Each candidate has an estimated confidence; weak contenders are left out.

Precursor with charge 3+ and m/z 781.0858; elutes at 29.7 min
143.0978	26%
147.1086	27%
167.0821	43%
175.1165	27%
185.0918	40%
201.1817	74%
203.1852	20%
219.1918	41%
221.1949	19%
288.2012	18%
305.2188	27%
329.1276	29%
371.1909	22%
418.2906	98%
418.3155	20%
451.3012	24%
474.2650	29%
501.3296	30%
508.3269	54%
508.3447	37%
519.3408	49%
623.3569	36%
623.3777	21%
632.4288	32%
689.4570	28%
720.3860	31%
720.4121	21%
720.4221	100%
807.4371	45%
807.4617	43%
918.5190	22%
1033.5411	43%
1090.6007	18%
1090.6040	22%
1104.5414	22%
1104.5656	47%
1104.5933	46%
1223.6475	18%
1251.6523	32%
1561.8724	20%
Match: (itraq8)-LTLGGGN(deam)N(deam)AFPSVSPDGK(itraq8)
Match probability: 95%
Molecular formula: C89[13C]14H165N25[15N]2O34
Calculated mass: 2340.2423 Da
Precursor error: -2.9 ppm
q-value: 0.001
Precursor neutral mass: 2340.236 Da
Stretches of unproven order: G5-N7, P11-V13, G17-K18
Peak assignments:
  720.42 y4
  418.29 b1
  519.34 b2
  1104.59 b9
  807.46 y5
  1033.54 b8
  167.08 internal PS-H2O
  185.09 internal PS
  508.34 y2
  623.36 y3
  632.43 b3
  1251.65 b10
  501.33 b2-H2O
  689.46 b4
  918.52 b7
  1090.60 y8
  371.19 internal PSVS

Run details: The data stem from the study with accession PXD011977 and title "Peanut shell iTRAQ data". The origin of the sample is Arachis hypogaea. Recorded for this sample: run type: fraction series; material: shell; extract: high-pH reversed-phase peptide fraction; itraq channels: mixed treatment conditions. Protease for the digest: trypsin. Measured on TripleTOF 5600.